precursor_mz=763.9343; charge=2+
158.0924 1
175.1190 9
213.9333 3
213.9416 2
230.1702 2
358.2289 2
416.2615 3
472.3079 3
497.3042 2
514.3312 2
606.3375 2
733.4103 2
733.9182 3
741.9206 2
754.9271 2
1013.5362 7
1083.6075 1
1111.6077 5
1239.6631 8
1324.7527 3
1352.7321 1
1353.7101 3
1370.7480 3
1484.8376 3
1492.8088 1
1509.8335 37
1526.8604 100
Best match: [TMT6plex]-QRPQATAEQIR
Estimated confidence: 0.99
Molecular formula: C61[13C]4H112N21[15N]O20; Explained intensity: 68%; Bonds covered: 5 of 10; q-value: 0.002; Organism: Homo sapiens
Peak assignments:
mz,ion
158.0924,y1-NH3
175.1190,y1
230.1702,cleaved tag
358.2289,b1
416.2615,y3
497.3042,b2-NH3
514.3312,b2
754.9271,p-H2O++
1013.5362,y9
1083.6075,a8
1111.6077,b8
1239.6631,b9
1526.8604,p

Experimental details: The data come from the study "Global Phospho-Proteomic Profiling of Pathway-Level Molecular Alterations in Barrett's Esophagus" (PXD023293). organism=Homo sapiens. Sample details: material: esophageal biopsy; multiplexed: Barrett's esophagus, paired adjacent normal and non-Barrett's control biopsies. Digestion was done with trypsin. Instrument | Q Exactive HF-X. The software merged each recognised isotope cluster into one peak at charge 1.